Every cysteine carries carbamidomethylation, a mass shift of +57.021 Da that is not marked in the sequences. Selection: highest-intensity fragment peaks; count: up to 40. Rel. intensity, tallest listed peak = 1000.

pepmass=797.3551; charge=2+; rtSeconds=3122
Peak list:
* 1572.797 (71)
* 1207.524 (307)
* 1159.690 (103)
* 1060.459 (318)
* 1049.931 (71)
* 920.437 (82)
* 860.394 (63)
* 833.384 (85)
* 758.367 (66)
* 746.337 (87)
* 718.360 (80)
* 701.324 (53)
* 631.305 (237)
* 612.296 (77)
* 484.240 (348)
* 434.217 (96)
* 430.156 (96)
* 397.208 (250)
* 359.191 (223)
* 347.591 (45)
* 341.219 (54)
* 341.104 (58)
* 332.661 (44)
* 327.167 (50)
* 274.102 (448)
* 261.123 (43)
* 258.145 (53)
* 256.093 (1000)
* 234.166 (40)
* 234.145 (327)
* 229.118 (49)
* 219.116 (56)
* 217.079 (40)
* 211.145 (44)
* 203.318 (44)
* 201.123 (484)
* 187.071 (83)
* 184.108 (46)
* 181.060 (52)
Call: GTDIFAENDFSYSK [99%]
Mods: none; Molecular formula: C71H100N16O26; Monoisotopic mass: 1592.6995 Da; Error: -2.4 ppm; Explained intensity: 68%; Cleavages seen: 8 of 13; Observed mass: 1592.696 Da
Peak labels: 256.093 is b3-H2O, 201.123 is internal-DI-CO, 274.102 is b3, 484.240 is y4, 234.145 is y2, 1060.459 is y9, 1207.524 is y10, 397.208 is y3, 631.305 is y5, 430.156 is internal-AEND, 746.337 is y6, 229.118 is internal-DI

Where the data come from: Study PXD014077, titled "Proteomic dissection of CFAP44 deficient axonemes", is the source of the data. Source species: Leishmania mexicana MHOM/GT/2001/U1103. Sample details: strain: MHOM/GT/2001/U1103 Cas9 T7; material: flagellar skeletons (axonemes) of promastigotes; genotype: parental (Cas9 T7); extract: detergent- and salt-insoluble flagellar skeleton fraction. Protease: trypsin. For these measurements the instrument was Q Exactive and fragmentation was done by HCD.